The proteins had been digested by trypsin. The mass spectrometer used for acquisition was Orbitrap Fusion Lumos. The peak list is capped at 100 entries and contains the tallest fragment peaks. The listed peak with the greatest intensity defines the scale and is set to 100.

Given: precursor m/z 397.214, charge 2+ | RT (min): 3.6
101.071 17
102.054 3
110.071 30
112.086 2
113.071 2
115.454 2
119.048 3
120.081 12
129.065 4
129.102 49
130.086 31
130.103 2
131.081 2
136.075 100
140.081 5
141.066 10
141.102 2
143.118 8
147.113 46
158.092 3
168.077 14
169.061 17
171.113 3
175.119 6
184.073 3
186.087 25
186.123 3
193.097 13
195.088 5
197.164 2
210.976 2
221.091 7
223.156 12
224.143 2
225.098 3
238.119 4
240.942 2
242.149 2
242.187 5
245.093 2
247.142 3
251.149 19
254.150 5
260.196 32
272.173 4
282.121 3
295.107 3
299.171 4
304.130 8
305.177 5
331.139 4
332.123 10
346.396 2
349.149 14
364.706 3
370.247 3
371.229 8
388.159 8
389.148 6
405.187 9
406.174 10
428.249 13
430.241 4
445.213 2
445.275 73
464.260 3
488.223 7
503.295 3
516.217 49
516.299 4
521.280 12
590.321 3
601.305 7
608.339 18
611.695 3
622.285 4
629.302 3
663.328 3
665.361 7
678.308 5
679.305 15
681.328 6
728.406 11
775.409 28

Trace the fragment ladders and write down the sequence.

With m/z 397.214 and charge 2+, the precursor has a neutral mass of 792.413 Da.

The y ladder begins at 19.018 (water plus a proton) and is read from the C-terminus:
y1 147.113: +128.095 = K
y2 260.196: +113.083 = L/I
y4 445.275: +185.079 = possibly A + N, or G + Q (order not shown)
y5 608.339: +163.064 = Y
y6 665.361: +57.022 = G
Mass difference, last y ion to MH+: 128.06 = Q

b series, read from the N-terminus, beginning at a proton (1.007):
b2 186.087: +185.080 = possibly A + N, or G + Q (order not shown)
b3 349.149: +163.062 = Y
b4 406.174: +57.025 = G
What remains between the final b ion and the whole peptide (MH+, less water)? 369.24 = residues left unassigned

Across the two ladders, b 406.174 to the complement of y 260.196: 128.06 = Q

The match is the peptide QGYGQIK. Its calculated mass is 792.413 Da. Telling L from I takes more than these masses.

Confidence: 99%
What each peak is:
m/z 101.071: a1
m/z 129.102: y1-H2O
m/z 130.086: y1-NH3
m/z 130.103: y1-H2O M+1
m/z 136.075: Y immonium
m/z 147.113: y1
m/z 158.092: a2
m/z 168.077: b2-H2O
m/z 169.061: b2-NH3
m/z 186.087: b2
m/z 193.097: int(GY-CO)
m/z 221.091: int(GY)
m/z 242.149: int(QI)
m/z 242.187: y2-H2O
m/z 260.196: y2
m/z 299.171: int(GQI)
m/z 331.139: b3-H2O
m/z 332.123: b3-NH3
m/z 349.149: b3
m/z 370.247: y3-H2O
m/z 371.229: y3-NH3
m/z 388.159: b4-H2O
m/z 389.148: b4-NH3
m/z 406.174: b4
m/z 428.249: y4-NH3
m/z 445.275: y4
m/z 516.217: b5-H2O
m/z 608.339: y5
m/z 629.302: b6-H2O
m/z 665.361: y6